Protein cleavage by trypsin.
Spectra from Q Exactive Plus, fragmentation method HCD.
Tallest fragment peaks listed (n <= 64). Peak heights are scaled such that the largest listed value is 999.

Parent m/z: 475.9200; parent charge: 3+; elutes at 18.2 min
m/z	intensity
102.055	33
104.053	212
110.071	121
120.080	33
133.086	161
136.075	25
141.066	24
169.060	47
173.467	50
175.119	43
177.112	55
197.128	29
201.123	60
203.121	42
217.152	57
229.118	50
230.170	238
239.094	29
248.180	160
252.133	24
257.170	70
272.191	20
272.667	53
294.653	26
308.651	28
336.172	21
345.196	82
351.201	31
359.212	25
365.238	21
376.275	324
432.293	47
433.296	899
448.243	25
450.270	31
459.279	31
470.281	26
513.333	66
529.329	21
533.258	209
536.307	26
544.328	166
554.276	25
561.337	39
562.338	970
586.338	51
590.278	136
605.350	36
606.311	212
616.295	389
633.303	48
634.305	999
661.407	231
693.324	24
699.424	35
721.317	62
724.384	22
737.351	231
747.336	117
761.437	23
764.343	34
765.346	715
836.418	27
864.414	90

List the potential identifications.
[+229.1629]-DMGTMVEGK[+229.1629]
How sure: confident

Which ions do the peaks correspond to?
{"imm E": 102.06, "imm M": 104.05, "internal-VE-CO": 201.12, "y2^2+": 217.15, "internal-VE": 229.12, "intact tag": 230.17, "y3-H2O^2+": 272.67, "b1": 345.20, "y1": 376.28, "y2": 433.30, "a2": 448.24, "b3": 533.26, "y3-H2O": 544.33, "y3": 562.34, "a4": 606.31, "b4-H2O": 616.30, "b4": 634.31, "y4": 661.41, "a5": 737.35, "b5-H2O": 747.34, "b5": 765.35, "a6": 836.42, "b6": 864.41}

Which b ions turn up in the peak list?
b1, b3, b4, b5 and b6.

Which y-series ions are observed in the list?
y1, y2, y3 and y4.

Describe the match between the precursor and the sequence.
Calc. m/z 475.9209, error -1.9 ppm.

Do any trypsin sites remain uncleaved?
Count: 0.